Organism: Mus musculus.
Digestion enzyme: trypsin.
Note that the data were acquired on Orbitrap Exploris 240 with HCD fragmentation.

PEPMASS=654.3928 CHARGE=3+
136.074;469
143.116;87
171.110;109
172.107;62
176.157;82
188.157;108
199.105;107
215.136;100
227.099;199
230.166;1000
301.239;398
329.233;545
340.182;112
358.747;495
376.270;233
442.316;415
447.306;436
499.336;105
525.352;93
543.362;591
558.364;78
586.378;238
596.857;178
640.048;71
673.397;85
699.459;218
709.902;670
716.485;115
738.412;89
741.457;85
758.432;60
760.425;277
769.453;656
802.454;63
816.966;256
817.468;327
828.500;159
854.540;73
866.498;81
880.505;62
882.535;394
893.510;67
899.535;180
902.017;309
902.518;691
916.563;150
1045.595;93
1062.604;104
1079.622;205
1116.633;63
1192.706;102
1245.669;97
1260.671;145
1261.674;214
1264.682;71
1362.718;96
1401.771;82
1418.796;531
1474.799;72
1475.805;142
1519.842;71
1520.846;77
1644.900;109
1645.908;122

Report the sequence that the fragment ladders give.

With m/z 654.3928 and charge 3+, the precursor has a neutral mass of 1960.157 Da.

In the y series, reading runs from the C-terminus and begins at water plus a proton (19.018):
y1 376.270: +357.252 = K(+229.16)
y2 447.306: +71.036 = A
y4 716.485: +269.179 = a gap that may be L/I + R (this step gives no order)
y6 916.563: +200.078 = a gap that may be A + E (this step gives no order)
y7 1079.622: +163.059 = Y
y8 1192.706: +113.084 = L/I
y10 1418.796: +226.090 = a gap that may be E + P (this step gives no order)
y11 1519.842: +101.046 = T
Step from the last y ion to MH+: 441.32 = a gap that may be L/I + V, after taking off the terminal +229.16 (this step gives no order)

b ladder, read from the N-terminal end, beginning with a proton (1.007):
b1 329.233: +328.226 = V with the terminal +229.16
b2 442.316: +113.083 = L/I
b3 543.362: +101.046 = T
b5 769.453: +226.091 = a gap that may be E + P (this step gives no order)
b6 882.535: +113.082 = L/I
b7 1045.595: +163.060 = Y
b8 1116.633: +71.038 = A
b9 1245.669: +129.036 = E

Together the steps give [TMT6plex]-VLT[226.091]LYAE[269.179]AK[TMT6plex], with each open stretch written as its mass. Read L as L or I.

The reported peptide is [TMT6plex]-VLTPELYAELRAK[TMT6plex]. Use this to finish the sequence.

- PE: calculated 226.095, observed 226.091
- LR: calculated 269.185, observed 269.179
Whole peptide: calculated 1960.176 Da, measured 1960.157.

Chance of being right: 99%
Identified fragments:
- 136.074: Imm-Y
- 171.110: int TP-CO
- 199.105: int TP
- 215.136: int LT
- 227.099: int PE
- 230.166: intact tag
- 301.239: a1
- 329.233: b1
- 340.182: int PEL
- 358.747: y4++
- 376.270: y1
- 442.316: b2
- 447.306: y2
- 525.352: b3-H2O
- 543.362: b3
- 586.378: y3-NH3
- 596.857: y8++
- 699.459: y4-NH3
- 709.902: y10++
- 716.485: y4
- 741.457: a5
- 760.425: y11++
- 769.453: b5
- 816.966: y12++
- 817.468: y12++ iso1
- 828.500: y5-NH3
- 854.540: a6
- 882.535: b6
- 899.535: y6-NH3
- 916.563: y6
- 1045.595: b7
- 1062.604: y7-NH3
- 1079.622: y7
- 1116.633: b8
- 1192.706: y8
- 1245.669: b9
- 1401.771: y10-NH3
- 1418.796: y10
- 1519.842: y11
- 1520.846: y11 iso1